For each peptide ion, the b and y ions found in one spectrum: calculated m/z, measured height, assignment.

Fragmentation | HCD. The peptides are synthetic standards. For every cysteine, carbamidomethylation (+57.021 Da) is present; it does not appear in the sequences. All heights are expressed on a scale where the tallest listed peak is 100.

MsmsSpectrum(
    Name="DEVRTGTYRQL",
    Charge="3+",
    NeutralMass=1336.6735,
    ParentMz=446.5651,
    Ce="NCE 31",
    ms2=[
    (132.102, 4, "y1+"),
    (245.077, 13, "b2+"),
    (416.262, 9, "y3+"),
    (497.775, 24, "y8++"),
    (500.246, 3, "b4+"),
    (539.767, 3, "b9++"),
    (547.309, 100, "y9++"),
    (579.325, 21, "y4+"),
    (611.831, 11, "y10++"),
    (658.315, 3, "b6+"),
    (680.373, 4, "y5+"),
    (737.394, 5, "y6+"),
    (838.442, 9, "y7+")
]
)

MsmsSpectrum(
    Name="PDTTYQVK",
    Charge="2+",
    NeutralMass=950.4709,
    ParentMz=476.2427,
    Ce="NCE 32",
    ms2=[
    (147.113, 43, "y1+"),
    (213.087, 53, "b2+"),
    (246.181, 21, "y2+"),
    (314.135, 14, "b3+"),
    (374.240, 14, "y3+"),
    (415.182, 4, "b4+"),
    (537.303, 22, "y4+"),
    (578.246, 8, "b5+"),
    (638.351, 19, "y5+"),
    (706.304, 7, "b6+"),
    (739.398, 63, "y6+"),
    (854.425, 100, "y7+")
]
)

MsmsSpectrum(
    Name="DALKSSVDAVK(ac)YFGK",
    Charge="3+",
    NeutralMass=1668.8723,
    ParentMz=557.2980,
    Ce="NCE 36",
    ms2=[
    (147.113, 14, "y1+"),
    (187.071, 28, "b2+"),
    (204.134, 45, "y2+"),
    (300.155, 9, "b3+"),
    (342.689, 5, "y5++"),
    (351.203, 66, "y3+"),
    (392.224, 8, "y6++"),
    (428.250, 5, "b4+"),
    (514.266, 58, "y4+"),
    (515.282, 10, "b5+"),
    (602.314, 13, "b6+"),
    (684.372, 100, "y5+"),
    (701.383, 13, "b7+"),
    (783.440, 26, "y6+"),
    (816.410, 25, "b8+"),
    (854.477, 11, "y7+"),
    (887.447, 12, "b9+"),
    (969.504, 11, "y8+"),
    (986.515, 6, "b10+")
]
)

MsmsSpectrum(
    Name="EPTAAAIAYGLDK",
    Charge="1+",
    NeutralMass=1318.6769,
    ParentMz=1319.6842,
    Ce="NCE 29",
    ms2=[
    (227.103, 1, "b2+"),
    (262.140, 7, "y2+"),
    (375.224, 3, "y3+"),
    (399.187, 5, "b4+"),
    (432.245, 27, "y4+"),
    (470.225, 15, "b5+"),
    (541.262, 61, "b6+"),
    (595.309, 57, "y5+"),
    (654.346, 49, "b7+"),
    (666.346, 100, "y6+"),
    (725.383, 55, "b8+"),
    (779.430, 41, "y7+"),
    (850.467, 27, "y8+"),
    (888.446, 25, "b9+"),
    (921.504, 19, "y9+"),
    (945.468, 20, "b10+"),
    (992.541, 11, "y10+"),
    (1058.552, 13, "b11+"),
    (1093.589, 10, "y11+"),
    (1173.579, 8, "b12+"),
    (1190.642, 24, "y12+")
]
)

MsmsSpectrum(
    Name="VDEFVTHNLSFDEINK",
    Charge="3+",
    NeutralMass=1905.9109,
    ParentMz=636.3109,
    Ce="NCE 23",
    ms2=[
    (147.113, 2, "y1+"),
    (215.103, 42, "b2+"),
    (261.156, 6, "y2+"),
    (344.145, 16, "b3+"),
    (374.240, 2, "y3+"),
    (383.193, 4, "y6++"),
    (414.698, 2, "b7++"),
    (426.709, 2, "y7++"),
    (471.719, 3, "b8++"),
    (491.214, 8, "b4+"),
    (503.282, 4, "y4+"),
    (528.261, 10, "b9++"),
    (571.777, 6, "b10++"),
    (590.282, 2, "b5+"),
    (608.801, 9, "y10++"),
    (618.309, 12, "y5+"),
    (659.325, 29, "y11++"),
    (691.330, 1, "b6+"),
    (708.859, 38, "y12++"),
    (765.378, 24, "y6+"),
    (767.346, 3, "b13++"),
    (782.394, 55, "y13++"),
    (846.915, 100, "y14++"),
    (852.410, 29, "y7+"),
    (904.429, 97, "y15++"),
    (942.432, 7, "b8+"),
    (965.494, 2, "y8+"),
    (1055.516, 3, "b9+"),
    (1079.537, 3, "y9+"),
    (1142.548, 2, "b10+")
]
)

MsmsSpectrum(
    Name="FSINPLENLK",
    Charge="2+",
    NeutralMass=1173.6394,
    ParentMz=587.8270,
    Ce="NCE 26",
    ms2=[
    (147.113, 3, "y1+"),
    (235.108, 24, "b2+"),
    (260.197, 1, "y2+"),
    (348.192, 4, "b3+"),
    (357.213, 9, "y6++"),
    (374.240, 5, "y3+"),
    (414.235, 6, "y7++"),
    (462.235, 15, "b4+"),
    (470.777, 8, "y8++"),
    (503.282, 6, "y4+"),
    (514.293, 1, "y9++"),
    (616.366, 4, "y5+"),
    (713.419, 100, "y6+"),
    (827.462, 59, "y7+"),
    (940.546, 22, "y8+"),
    (1027.578, 13, "y9+")
]
)

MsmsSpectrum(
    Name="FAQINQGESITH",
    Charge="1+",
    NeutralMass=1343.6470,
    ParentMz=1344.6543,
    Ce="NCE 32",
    ms2=[
    (156.077, 64, "y1+"),
    (257.124, 78, "y2+"),
    (347.171, 100, "b3+"),
    (457.241, 52, "y4+"),
    (460.255, 25, "b4+"),
    (574.298, 49, "b5+"),
    (586.283, 28, "y5+"),
    (643.305, 94, "y6+"),
    (702.357, 24, "b6+"),
    (771.363, 23, "y7+"),
    (885.406, 95, "y8+"),
    (998.490, 32, "y9+")
]
)

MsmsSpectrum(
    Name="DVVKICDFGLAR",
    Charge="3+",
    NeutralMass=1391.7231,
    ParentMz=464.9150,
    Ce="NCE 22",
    ms2=[
    (215.103, 16, "b2+"),
    (246.156, 3, "y2+"),
    (282.169, 2, "y5++"),
    (359.240, 3, "y3+"),
    (415.707, 2, "b7++"),
    (416.262, 20, "y4+"),
    (476.239, 1, "y8++"),
    (540.287, 11, "y9++"),
    (563.330, 4, "y5+"),
    (589.821, 100, "y10++"),
    (678.357, 2, "y6+"),
    (830.408, 8, "b7+"),
    (838.388, 2, "y7+"),
    (951.472, 4, "y8+")
]
)

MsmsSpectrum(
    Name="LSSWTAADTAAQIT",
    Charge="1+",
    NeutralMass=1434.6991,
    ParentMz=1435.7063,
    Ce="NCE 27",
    ms2=[
    (361.208, 11, "y3+"),
    (432.245, 5, "y4+"),
    (575.282, 12, "b5+"),
    (646.320, 24, "b6+"),
    (717.357, 34, "b7+"),
    (790.394, 8, "y8+"),
    (832.384, 47, "b8+"),
    (861.431, 9, "y9+"),
    (933.431, 50, "b9+"),
    (1004.468, 59, "b10+"),
    (1075.505, 70, "b11+"),
    (1203.564, 100, "b12+"),
    (1316.648, 80, "b13+")
]
)

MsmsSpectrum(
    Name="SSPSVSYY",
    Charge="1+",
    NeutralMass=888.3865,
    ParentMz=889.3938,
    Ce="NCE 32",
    ms2=[
    (175.071, 17, "b2+"),
    (182.081, 17, "y1+"),
    (272.124, 31, "b3+"),
    (345.145, 60, "y2+"),
    (359.156, 50, "b4+"),
    (432.177, 21, "y3+"),
    (458.225, 23, "b5+"),
    (531.245, 8, "y4+"),
    (545.257, 17, "b6+"),
    (715.330, 100, "y6+")
]
)

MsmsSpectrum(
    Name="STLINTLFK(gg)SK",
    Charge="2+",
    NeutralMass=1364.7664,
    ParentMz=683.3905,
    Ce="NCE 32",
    ms2=[
    (147.113, 4, "y1+"),
    (189.087, 16, "b2+"),
    (234.145, 9, "y2+"),
    (302.171, 29, "b3+"),
    (415.255, 6, "b4+"),
    (476.283, 25, "y3+"),
    (532.809, 1, "y8++"),
    (623.351, 39, "y4+"),
    (630.346, 2, "b6+"),
    (736.435, 23, "y5+"),
    (837.483, 34, "y6+"),
    (951.526, 100, "y7+"),
    (1064.610, 39, "y8+"),
    (1177.694, 9, "y9+")
]
)

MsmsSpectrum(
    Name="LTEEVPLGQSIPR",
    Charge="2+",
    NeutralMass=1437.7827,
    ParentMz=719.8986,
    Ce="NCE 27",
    ms2=[
    (215.139, 6, "b2+"),
    (272.172, 7, "y2+"),
    (344.182, 3, "b3+"),
    (434.256, 9, "y8++"),
    (472.288, 2, "y4+"),
    (473.224, 20, "b4+"),
    (483.790, 3, "y9++"),
    (572.293, 11, "b5+"),
    (657.368, 6, "y6+"),
    (770.452, 2, "y7+"),
    (867.505, 100, "y8+"),
    (966.573, 7, "y9+"),
    (1095.616, 4, "y10+"),
    (1224.658, 4, "y11+")
]
)

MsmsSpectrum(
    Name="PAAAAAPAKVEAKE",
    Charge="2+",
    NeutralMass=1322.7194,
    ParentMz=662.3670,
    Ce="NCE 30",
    ms2=[
    (148.060, 16, "y1+"),
    (169.097, 38, "b2+"),
    (240.134, 61, "b3+"),
    (276.155, 18, "y2+"),
    (311.171, 72, "b4+"),
    (347.193, 17, "y3+"),
    (382.208, 49, "b5+"),
    (453.246, 48, "b6+"),
    (542.803, 10, "y11++"),
    (575.304, 7, "y5+"),
    (578.322, 26, "y12++"),
    (588.840, 34, "b13++"),
    (613.841, 12, "y13++"),
    (871.488, 100, "y8+"),
    (942.525, 47, "y9+"),
    (977.541, 15, "b11+"),
    (1013.563, 44, "y10+"),
    (1048.579, 15, "b12+"),
    (1084.600, 19, "y11+"),
    (1155.637, 26, "y12+"),
    (1226.674, 9, "y13+")
]
)